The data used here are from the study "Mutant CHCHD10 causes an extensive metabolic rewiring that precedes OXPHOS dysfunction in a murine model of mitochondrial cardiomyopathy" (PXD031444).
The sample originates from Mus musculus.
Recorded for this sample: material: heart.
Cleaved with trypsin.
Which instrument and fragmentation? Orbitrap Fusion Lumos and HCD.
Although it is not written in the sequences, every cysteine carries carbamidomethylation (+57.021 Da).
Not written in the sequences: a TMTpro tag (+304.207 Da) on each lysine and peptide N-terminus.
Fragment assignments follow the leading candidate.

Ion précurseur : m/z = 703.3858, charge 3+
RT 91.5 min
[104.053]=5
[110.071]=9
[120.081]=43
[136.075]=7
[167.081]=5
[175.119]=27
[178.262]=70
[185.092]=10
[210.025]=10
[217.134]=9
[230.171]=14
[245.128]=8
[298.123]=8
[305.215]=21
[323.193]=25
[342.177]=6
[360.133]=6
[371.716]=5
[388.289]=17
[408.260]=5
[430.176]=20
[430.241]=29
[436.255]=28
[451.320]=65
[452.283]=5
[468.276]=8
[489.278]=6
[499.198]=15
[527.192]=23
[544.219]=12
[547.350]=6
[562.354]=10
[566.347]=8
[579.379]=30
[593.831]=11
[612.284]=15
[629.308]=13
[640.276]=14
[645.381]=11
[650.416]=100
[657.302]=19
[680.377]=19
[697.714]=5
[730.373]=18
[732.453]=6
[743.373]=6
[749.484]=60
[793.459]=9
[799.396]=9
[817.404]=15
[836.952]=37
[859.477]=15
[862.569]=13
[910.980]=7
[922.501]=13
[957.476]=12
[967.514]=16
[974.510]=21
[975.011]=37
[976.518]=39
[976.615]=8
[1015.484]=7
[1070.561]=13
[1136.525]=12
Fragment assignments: 104.053 M immonium, 120.081 F immonium, 175.119 y1, 305.215 whole tag, 323.193 y5^2, 408.260 a1, 430.241 y7^2, 436.255 b1, 489.278 y4, 593.831 y10^2, 645.381 y5, 680.377 b3, 697.714 parent-NH3^3, 743.373 y6-NH3, 793.459 b4, 836.952 y14^2, 859.477 y7, 910.980 b13^2, 922.501 b5, 957.476 y8-NH3, 967.514 b14^2, 974.510 y8, 1070.561 y9-NH3
Match: MPFLEVIDVDRNSIR
Probability: 0.99
Molecular formula: C87[13C]7H155N23[15N]2O27S
Theoretical neutral mass: 2107.1421 Da
Intensity explained: 33%
Cleavages seen: 10 of 14
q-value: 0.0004
Species: Mus musculus
Precursor neutral mass: 2107.136 Da
Stretches of unproven order: P2-F3, V6-I7, V9-D10, N12-S13